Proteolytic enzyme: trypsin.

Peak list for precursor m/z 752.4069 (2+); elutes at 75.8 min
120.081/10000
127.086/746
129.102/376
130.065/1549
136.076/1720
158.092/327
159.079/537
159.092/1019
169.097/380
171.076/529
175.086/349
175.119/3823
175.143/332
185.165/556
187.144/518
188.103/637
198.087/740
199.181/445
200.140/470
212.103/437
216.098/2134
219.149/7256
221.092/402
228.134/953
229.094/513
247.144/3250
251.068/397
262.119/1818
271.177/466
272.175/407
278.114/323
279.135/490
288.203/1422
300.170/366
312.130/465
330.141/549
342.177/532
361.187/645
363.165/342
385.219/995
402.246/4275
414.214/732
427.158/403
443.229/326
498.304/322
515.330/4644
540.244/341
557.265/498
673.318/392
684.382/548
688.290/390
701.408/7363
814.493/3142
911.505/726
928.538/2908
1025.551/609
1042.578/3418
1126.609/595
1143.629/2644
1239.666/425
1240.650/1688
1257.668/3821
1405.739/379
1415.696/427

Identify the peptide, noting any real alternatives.
VFNTNNLWINLR - firm, 99%

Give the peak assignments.
120.081 imm(F), 158.092 y1-NH3, 159.092 imm(W), 175.119 y1, 188.103 internal NT-CO, 198.087 internal NT-H2O, 200.140 internal NL-CO, 216.098 internal NT, 219.149 a2, 228.134 internal NL, 229.094 internal NN, 247.144 b2, 262.119 internal FN, 271.177 y2-NH3, 272.175 internal LW-CO, 288.203 y2, 300.170 internal LW, 312.130 internal NTN-H2O, 330.141 internal NTN, 342.177 internal NNL, 361.187 b3, 363.165 internal FNT, 385.219 y3-NH3, 402.246 y3, 414.214 internal NLW, 498.304 y4-NH3, 515.330 y4, 684.382 y5-NH3, 701.408 y5, 814.493 y6, 911.505 y7-NH3, 928.538 y7, 1025.551 y8-NH3, 1042.578 y8, 1126.609 y9-NH3, 1143.629 y9, 1239.666 y10-H2O, 1240.650 y10-NH3, 1257.668 y10

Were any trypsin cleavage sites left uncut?
No, none.

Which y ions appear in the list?
y1, y2, y3, y4, y5, y6, y7, y8, y9 and y10.

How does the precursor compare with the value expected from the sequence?
The calculated m/z equals 752.4070; accordingly, the error equals -0.1 ppm.

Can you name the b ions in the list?
b2 and b3.